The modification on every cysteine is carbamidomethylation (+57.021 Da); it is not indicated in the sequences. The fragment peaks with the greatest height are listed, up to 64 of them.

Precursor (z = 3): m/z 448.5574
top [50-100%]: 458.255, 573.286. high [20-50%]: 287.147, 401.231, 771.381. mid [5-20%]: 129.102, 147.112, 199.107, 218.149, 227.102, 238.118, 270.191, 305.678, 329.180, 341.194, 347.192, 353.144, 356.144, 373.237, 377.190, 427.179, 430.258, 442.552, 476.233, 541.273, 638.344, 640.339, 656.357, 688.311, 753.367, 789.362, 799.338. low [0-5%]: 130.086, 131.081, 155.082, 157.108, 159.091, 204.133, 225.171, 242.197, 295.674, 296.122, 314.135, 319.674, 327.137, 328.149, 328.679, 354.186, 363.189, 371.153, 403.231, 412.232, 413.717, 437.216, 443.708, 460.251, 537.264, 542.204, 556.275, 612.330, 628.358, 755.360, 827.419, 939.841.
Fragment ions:
  147.112 y1
  218.149 y2
  347.192 y3
  476.233 y4
  573.286 y5
  287.147 y5++
  688.311 y6
  789.362 y7
  443.708 y8++
  270.191 b2
  401.231 b3
  458.255 b4
  656.357 b6
  328.679 b6++
  771.381 b7
  129.102 y1-H2O
  130.086 y1-NH3
  329.180 y3-H2O
  638.344 b6-H2O
  319.674 b6-H2O++
  753.367 b7-H2O
  377.190 b7-H2O++
  242.197 a2
  373.237 a3
  430.258 a4
  628.358 a6
  442.552 p-H2O+++
  155.082 internal-GP
  199.107 internal-PT
  227.102 internal-PE
  296.122 internal-PTD-H2O
  314.135 internal-PTD
  356.144 internal-PEE
  371.153 internal-GPTD
  427.179 internal-PEEA
Assignment: RLMGPTDPEEAK 99%
Modifications: none; Formula: C56H94N16O20S; Calculated mass: 1342.6551 Da; Precursor mass error: -3.5 ppm; Intensity explained: 84%; Protein match: Thioredoxin domain-containing protein 3 (NME8, Q8N427); Protein positions: 534-545; Residues whose order the peaks leave open: R1-L2

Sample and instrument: This one is from Homo sapiens. The proteins had been digested by trypsin. The fragments were produced by HCD.